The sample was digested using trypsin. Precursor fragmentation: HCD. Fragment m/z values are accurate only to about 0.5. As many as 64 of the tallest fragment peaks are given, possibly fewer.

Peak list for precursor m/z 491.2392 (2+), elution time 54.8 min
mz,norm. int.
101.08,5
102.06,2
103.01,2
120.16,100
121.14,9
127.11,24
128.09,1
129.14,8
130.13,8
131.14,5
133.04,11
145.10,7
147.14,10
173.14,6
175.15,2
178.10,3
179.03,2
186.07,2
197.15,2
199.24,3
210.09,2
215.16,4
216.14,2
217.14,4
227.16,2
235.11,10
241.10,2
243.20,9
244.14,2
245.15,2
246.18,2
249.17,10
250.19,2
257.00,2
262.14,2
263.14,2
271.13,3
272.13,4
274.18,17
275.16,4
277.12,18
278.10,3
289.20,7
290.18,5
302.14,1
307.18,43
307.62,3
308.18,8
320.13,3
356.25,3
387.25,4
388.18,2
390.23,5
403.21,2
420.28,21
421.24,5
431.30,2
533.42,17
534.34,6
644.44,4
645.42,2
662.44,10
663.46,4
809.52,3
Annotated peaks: y1 +K at 147.14; y2 +C[+57.0215] at 307.18; y3 +L at 420.28; y4 +L at 533.42; y5 +E at 662.44; y6 +F at 809.52; b2 +GD at 173.14; b3 +F at 320.13; y1-H2O at 129.14; y1-NH3 at 130.13; y2-H2O at 289.20; y3-NH3 at 403.21; y5-H2O at 644.44; a2 at 145.10; Imm-F at 120.16; y5 iso1 at 663.46
Sequences that fit:
  GDFELLC[+57.0215]K | 0.99
Chemical formula: C43H68N10O14S; Mass error: +0.1 ppm; Explained intensity: 53%; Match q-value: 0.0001; Precursor neutral mass: 980.464 Da